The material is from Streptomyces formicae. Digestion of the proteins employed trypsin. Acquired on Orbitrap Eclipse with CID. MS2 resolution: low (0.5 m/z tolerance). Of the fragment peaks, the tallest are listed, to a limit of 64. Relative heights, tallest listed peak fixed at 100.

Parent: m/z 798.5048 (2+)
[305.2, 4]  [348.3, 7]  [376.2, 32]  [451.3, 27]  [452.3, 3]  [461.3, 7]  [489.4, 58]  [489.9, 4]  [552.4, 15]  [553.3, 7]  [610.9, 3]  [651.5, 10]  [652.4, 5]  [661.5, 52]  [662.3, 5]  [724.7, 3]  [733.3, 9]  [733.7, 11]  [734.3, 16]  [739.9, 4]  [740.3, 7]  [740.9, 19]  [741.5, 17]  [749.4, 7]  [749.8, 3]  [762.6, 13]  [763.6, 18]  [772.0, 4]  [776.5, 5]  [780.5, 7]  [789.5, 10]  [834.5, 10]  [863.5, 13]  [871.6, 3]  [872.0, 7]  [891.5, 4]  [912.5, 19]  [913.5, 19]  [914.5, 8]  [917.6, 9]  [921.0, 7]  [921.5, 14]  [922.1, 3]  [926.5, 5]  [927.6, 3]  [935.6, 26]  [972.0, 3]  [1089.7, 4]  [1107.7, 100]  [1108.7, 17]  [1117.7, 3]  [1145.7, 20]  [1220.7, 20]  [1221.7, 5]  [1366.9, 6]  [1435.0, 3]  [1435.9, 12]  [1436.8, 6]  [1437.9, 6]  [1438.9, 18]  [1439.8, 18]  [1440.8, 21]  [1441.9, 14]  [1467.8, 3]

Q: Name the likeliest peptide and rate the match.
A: (+304.21)-ALPFTTPIK(+304.21)
Match probability: 0.99

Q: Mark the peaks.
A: y1 +K(+304.21) = 451.3 | y3 +PI = 661.5 | y4 +T = 762.6 | y5 +T = 863.5 | y7 +PF = 1107.7 | y8 +L = 1220.7 | y8++ = 610.9 | b1 +(+304.21)-A = 376.2 | b2 +L = 489.4 | b4 +PF = 733.3 | b5 +T = 834.5 | b6 +T = 935.6 | b8 +PI = 1145.7 | y7-H2O = 1089.7 | b6-H2O = 917.6 | a1 = 348.3 | a2 = 461.3 | a8 = 1117.7 | p-H2O++ = 789.5 | y1 13C = 452.3 | y3 13C = 662.3 | y7 13C = 1108.7 | y8 13C = 1221.7